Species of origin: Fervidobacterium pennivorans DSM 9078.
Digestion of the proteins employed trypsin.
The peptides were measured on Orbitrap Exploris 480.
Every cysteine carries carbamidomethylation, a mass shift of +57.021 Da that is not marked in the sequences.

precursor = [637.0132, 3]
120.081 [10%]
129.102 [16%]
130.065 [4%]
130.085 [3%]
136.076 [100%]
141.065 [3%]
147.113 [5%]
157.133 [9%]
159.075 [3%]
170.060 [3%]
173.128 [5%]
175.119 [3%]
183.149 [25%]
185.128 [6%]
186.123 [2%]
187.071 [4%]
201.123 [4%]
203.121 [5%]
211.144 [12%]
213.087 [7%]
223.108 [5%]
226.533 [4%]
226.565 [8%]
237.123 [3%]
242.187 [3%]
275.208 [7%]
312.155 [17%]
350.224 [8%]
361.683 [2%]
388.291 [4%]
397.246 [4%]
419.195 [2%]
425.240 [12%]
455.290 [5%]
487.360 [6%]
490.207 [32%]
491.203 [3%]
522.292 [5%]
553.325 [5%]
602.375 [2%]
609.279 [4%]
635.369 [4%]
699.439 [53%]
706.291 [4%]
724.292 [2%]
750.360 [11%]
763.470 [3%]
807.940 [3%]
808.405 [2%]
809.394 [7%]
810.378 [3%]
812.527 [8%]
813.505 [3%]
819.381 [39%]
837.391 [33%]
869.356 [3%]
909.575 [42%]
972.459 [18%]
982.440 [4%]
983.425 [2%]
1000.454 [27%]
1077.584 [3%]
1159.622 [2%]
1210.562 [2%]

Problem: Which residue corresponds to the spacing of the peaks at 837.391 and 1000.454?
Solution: The spacing comes out at 163.063. That corresponds to tyrosine (Y), residue mass 163.063.

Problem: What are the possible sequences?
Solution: SRMDFLSYPLPDVLKK - 0.99

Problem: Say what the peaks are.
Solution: [(147.113, "y1 +K"), (275.208, "y2 +K"), (388.291, "y3 +L"), (487.360, "y4 +V"), (699.439, "y6 +PD"), (350.224, "y6^2"), (812.527, "y7 +L"), (909.575, "y8 +P"), (455.290, "y8^2"), (490.207, "b4"), (750.360, "b6 +FL"), (837.391, "b7 +S"), (419.195, "b7^2"), (1000.454, "b8 +Y"), (129.102, "y1-18"), (130.085, "y1-17"), (819.381, "b7-18"), (982.440, "b8-18"), (983.425, "b8-17"), (809.394, "b14-17^2"), (972.459, "a8"), (173.128, "internal LS-28"), (183.149, "internal PL-28"), (201.123, "internal LS"), (211.144, "internal PL"), (213.087, "internal PD"), (242.187, "internal LK"), (312.155, "internal PDV"), (425.240, "internal LPDV"), (522.292, "internal PLPDV"), (120.081, "imm. F"), (136.076, "imm. Y")]